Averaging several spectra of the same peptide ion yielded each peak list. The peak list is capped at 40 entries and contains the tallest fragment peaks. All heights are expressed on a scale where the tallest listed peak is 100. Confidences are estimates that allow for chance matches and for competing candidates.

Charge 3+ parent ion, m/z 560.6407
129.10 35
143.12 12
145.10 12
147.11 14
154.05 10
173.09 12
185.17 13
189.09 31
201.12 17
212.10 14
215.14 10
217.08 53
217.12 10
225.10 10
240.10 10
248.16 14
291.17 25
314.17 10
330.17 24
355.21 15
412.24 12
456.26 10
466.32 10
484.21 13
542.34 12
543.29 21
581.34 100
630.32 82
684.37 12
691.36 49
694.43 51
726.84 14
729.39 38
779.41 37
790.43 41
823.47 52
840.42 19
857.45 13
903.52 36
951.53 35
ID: PRLVDIEQVSSTHAK, 99%
Calculated mass: 1678.9002 Da | Explained intensity: 56% | Order not fixed by the main ion series: P1-V4, S11-T12, H13-A14
Fragment assignments:
129.10 35 y1-H2O
143.12 12 unknown
145.10 12 unknown
147.11 14 y1
154.05 10 unknown
173.09 12 unknown
185.17 13 unknown
189.09 31 int. ST
201.12 17 y2-NH3
212.10 14 unknown
215.14 10 unknown
217.08 53 unknown
217.12 10 unknown
225.10 10 unknown
240.10 10 unknown
248.16 14 unknown
291.17 25 b5^2
314.17 10 unknown
330.17 24 unknown
355.21 15 y3
412.24 12 b7^2
456.26 10 unknown
466.32 10 b4
484.21 13 unknown
542.34 12 unknown
543.29 21 y5
581.34 100 b5
630.32 82 y6
684.37 12 unknown
691.36 49 unknown
694.43 51 b6
726.84 14 unknown
729.39 38 y7
779.41 37 unknown
790.43 41 unknown
823.47 52 b7
840.42 19 y8-NH3
857.45 13 y8
903.52 36 unknown
951.53 35 b8

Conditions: Derived from Escherichia coli. For these spectra the fragmentation method was HCD.